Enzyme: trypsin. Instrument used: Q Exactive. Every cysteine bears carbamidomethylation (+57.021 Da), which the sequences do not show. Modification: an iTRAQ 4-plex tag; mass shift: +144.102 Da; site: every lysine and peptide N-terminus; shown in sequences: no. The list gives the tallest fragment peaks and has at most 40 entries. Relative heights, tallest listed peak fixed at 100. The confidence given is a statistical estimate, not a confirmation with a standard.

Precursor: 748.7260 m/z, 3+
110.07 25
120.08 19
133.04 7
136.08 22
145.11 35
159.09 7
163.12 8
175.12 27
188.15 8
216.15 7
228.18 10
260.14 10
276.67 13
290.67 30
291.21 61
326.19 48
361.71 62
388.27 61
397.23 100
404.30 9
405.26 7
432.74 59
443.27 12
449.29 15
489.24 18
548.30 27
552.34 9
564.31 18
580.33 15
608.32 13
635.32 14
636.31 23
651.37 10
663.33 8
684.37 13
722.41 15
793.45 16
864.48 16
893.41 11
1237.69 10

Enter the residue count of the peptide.
Length: 18 residues.

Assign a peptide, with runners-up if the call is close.
VQAHAAAALINFTEDCPK [0.99]

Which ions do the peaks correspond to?
397.23 b7++, 361.71 b6++, 291.21 y1+, 388.27 y2+, 432.74 b8++, 326.19 b5++, 145.11 tag ion, 290.67 b4++, 548.30 y3+, 110.07 immonium H, 120.08 immonium F, 864.48 b8+, 793.45 b7+, 580.33 b4+, 722.41 b6+, 443.27 b3+, 893.41 y6+, 651.37 b5+, 552.34 a4+, 663.33 y4+, 133.04 immonium C(cam)

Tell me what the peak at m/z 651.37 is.
The peak at m/z 651.37 belongs to b5+, i.e. the first 5 residues (VQAHA), charge 1+.